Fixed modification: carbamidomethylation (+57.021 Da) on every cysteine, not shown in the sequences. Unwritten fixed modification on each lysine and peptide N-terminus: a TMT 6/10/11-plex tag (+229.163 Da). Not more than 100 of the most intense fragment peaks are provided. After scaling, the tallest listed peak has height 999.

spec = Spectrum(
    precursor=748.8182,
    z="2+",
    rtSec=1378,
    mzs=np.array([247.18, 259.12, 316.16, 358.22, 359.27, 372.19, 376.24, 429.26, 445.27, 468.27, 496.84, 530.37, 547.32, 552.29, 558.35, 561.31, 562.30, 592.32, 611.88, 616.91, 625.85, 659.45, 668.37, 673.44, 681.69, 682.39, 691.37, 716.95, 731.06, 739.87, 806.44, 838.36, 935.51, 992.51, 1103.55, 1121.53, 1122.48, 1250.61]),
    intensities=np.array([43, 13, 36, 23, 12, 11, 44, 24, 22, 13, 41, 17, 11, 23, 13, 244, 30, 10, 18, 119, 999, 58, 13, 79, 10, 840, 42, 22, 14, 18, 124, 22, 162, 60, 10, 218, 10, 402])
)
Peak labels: y2 +LD = 247.18; y3 +E = 376.24; y6 +EGE = 691.37; y7 +M[Oxidation] = 838.36; b3 +EGN = 530.37; b4 +E = 659.45; b5 +M[Oxidation] = 806.44; b6 +E = 935.51; b7 +G = 992.51; b8 +E = 1121.53; b9 +E = 1250.61; y3-H2O = 358.22; y6-H2O = 673.44; b8-H2O = 1103.55; b8 iso1 = 1122.48
Likeliest peptide: EGNEM[Oxidation]EGEELD
Est. probability: 99%
Close rivals: none close
Monoisotopic mass: 1495.6187 Da; Precursor error: +2.1 ppm; Cleavages seen: 7 of 10; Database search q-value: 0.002; Precursor neutral mass: 1495.622 Da; Peptide ends: one end was not made by the enzyme

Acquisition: Sampled organism(s): Homo sapiens. Proteins were subjected to digestion with trypsin. MS2 spectra: CID, acquired on Orbitrap Fusion Lumos. Fragment m/z values are accurate only to about 0.5.